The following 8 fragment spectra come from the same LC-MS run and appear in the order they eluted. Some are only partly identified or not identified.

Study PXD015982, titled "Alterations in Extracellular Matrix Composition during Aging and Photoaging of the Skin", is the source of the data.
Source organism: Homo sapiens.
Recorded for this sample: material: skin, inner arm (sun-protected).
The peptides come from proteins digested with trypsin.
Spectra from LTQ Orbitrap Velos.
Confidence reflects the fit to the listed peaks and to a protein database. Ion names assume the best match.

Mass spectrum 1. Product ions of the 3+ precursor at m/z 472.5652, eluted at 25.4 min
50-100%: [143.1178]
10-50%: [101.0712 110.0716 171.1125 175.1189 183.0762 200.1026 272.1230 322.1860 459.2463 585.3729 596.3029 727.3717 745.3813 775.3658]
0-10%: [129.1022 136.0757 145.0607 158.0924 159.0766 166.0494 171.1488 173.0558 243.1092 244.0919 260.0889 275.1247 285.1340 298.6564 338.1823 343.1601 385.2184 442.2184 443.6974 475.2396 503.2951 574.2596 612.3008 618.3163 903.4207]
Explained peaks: 101.0712 = Q immonium, 110.0716 = H immonium, 136.0757 = Y immonium, 143.1178 = a2, 145.0607 = int. GD-CO, 158.0924 = y1-NH3, 171.1125 = b2, 173.0558 = int. GD, 175.1189 = y1, 200.1026 = int. AQ, 244.0919 = int. GDA, 272.1230 = int. VGD, 285.1340 = int. HF, 322.1860 = y2, 343.1601 = int. VGDA, 442.2184 = y3-NH3, 443.6974 = y6-NH3²⁺, 459.2463 = y3, 612.3008 = y4, 775.3658 = y5, 903.4207 = y6
First choice: AVVGDAQYH(ox)HFR
Confidence: tentative
Not ruled out: AVVGDAQYHH(ox)FR - doubtful

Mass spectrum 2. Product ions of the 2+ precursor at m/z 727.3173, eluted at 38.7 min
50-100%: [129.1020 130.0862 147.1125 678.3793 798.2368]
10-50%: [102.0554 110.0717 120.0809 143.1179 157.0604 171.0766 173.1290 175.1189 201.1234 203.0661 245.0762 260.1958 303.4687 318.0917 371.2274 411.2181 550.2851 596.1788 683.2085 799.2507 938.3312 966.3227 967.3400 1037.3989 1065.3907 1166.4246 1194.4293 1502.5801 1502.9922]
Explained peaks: 102.0554 = E immonium, 129.1020 = y1-H2O, 130.0862 = y1-NH3, 147.1125 = y1, 203.0661 = b2, 260.1958 = y2, 318.0917 = b3, 371.2274 = y3-H2O, 683.2085 = b6, 798.2368 = b7, 938.3312 = a9, 966.3227 = b9, 1037.3989 = a10, 1065.3907 = b10, 1194.4293 = b11
First choice: SDDEVDDPAVELK + a sodium ion in place of a proton (+21.982 Da) (site open)
Confidence: fairly confident
Not ruled out: none close

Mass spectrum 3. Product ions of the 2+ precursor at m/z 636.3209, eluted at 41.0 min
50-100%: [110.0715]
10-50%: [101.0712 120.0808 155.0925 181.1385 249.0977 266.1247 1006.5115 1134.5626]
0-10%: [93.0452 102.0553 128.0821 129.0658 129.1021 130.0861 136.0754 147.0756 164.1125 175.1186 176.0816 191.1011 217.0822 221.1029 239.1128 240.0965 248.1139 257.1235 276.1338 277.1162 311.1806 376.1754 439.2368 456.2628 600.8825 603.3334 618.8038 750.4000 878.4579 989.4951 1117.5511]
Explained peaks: 101.0712 = Q immonium, 110.0715 = H immonium, 120.0808 = F immonium, 164.1125 = y1-NH3, 181.1385 = y1, 248.1139 = b2-H2O, 249.0977 = b2-NH3, 257.1235 = int. QQ, 266.1247 = b2, 276.1338 = int. QF, 311.1806 = y2-NH3, 376.1754 = b3-H2O, 439.2368 = y3-NH3, 456.2628 = y3, 603.3334 = y4, 750.4000 = y5, 878.4579 = y6, 989.4951 = y7-NH3, 1006.5115 = y7, 1117.5511 = y8-NH3, 1134.5626 = y8
First choice: HQQQFFQFR(+6)
Confidence: confident
Not ruled out: none close

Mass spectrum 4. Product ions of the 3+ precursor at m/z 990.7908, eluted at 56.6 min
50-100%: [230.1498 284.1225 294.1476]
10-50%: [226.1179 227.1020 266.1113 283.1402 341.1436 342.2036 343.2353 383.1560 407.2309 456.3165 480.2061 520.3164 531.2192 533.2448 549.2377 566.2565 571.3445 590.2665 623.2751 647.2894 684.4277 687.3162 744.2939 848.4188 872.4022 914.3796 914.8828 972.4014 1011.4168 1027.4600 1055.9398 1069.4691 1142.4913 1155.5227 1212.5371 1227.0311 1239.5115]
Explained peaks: 226.1179 = int. PQ, 227.1020 = int. PE, 230.1498 = y2-CH4SO, 266.1113 = b3-H2O, 283.1402 = int. GPQ, 284.1225 = b3, 294.1476 = y2, 341.1436 = b4, 342.2036 = int. ILD, 343.2353 = y3-CH4SO, 383.1560 = int. P(ox)GPD, 407.2309 = y3, 456.3165 = y4-CH4SO, 480.2061 = int. PP(ox)GPD, 520.3164 = y4, 533.2448 = int. PP(ox)GHQ, 549.2377 = b6-NH3, 566.2565 = b6, 571.3445 = y5-CH4SO, 590.2665 = int. PP(ox)GHQG, 623.2751 = b7, 684.4277 = y6-CH4SO, 1027.4600 = b11, 1155.5227 = b12, 1212.5371 = b13
First choice: GPEGPQGPP(ox)GHQGPP(ox)GPDEC(cam)EILDIIM(ox)K
Confidence: doubtful
Not ruled out: none close

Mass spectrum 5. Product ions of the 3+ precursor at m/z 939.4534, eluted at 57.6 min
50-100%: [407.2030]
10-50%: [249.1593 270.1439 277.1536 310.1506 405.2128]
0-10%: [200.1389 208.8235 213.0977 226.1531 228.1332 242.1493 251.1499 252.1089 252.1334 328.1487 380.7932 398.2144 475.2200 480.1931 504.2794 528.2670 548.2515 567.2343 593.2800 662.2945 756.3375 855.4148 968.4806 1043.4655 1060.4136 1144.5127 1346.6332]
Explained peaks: 200.1389 = int. QV-CO, 213.0977 = y2, 228.1332 = int. QV, 242.1493 = int. IQ, 249.1593 = a2, 251.1499 = int. LH, 252.1089 = int. HN, 252.1334 = int. PPG, 277.1536 = b2, 310.1506 = y3, 405.2128 = b3, 407.2030 = y4, 480.1931 = int. HNNN, 504.2794 = b4, 567.2343 = y5, 1060.4136 = y10
First choice: YIQVVYLHNNNISVVGSSDFC(cam)PPGH
Confidence: fairly confident
Not ruled out: none close

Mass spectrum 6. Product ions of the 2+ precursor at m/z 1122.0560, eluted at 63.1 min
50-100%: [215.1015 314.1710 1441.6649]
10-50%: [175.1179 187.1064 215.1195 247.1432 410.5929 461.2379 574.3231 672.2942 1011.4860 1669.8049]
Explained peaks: 175.1179 = y1, 187.1064 = a2, 215.1015 = b2, 247.1432 = int. VF, 314.1710 = b3, 461.2379 = b4, 574.3231 = b5, 1011.4860 = y8, 1441.6649 = y13
First choice: DVVFLIDGSQSAGP(ox)EFQYVR
Confidence: doubtful
Not ruled out: none close

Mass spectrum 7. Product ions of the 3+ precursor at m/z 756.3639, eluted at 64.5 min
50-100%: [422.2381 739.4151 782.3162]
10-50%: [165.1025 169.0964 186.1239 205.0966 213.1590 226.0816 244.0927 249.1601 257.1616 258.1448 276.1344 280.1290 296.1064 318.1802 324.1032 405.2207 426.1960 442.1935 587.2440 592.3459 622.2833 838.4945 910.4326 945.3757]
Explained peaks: 205.0966 = int. FG, 226.0816 = int. NE-H2O, 244.0927 = int. NE, 257.1616 = y2-H2O, 258.1448 = y2-NH3, 276.1344 = int. FQ, 296.1064 = int. YC(cam)-CO, 318.1802 = int. FGL, 324.1032 = int. YC(cam), 422.2381 = y3, 442.1935 = b4-NH3, 592.3459 = y5, 622.2833 = b5, 739.4151 = y6, 782.3162 = b6, 838.4945 = y7, 945.3757 = b7
First choice: GSEK(cam)YC(cam)YLQNEVFGLFQK
Confidence: doubtful
Not ruled out: (cam)-GSEKYC(cam)YLQNEVFGLFQK - doubtful

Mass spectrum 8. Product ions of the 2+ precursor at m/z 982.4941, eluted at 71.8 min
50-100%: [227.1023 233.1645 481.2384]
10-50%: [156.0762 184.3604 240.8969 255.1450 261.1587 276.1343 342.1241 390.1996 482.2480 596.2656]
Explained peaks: 156.0762 = y1, 227.1023 = int. PE, 233.1645 = a2, 255.1450 = y2, 261.1587 = b2, 276.1343 = int. FQ, 390.1996 = b3, 481.2384 = y4, 596.2656 = y5
First choice: FLEFQYLTGGLVDPEVH
Confidence: fairly confident
Not ruled out: none close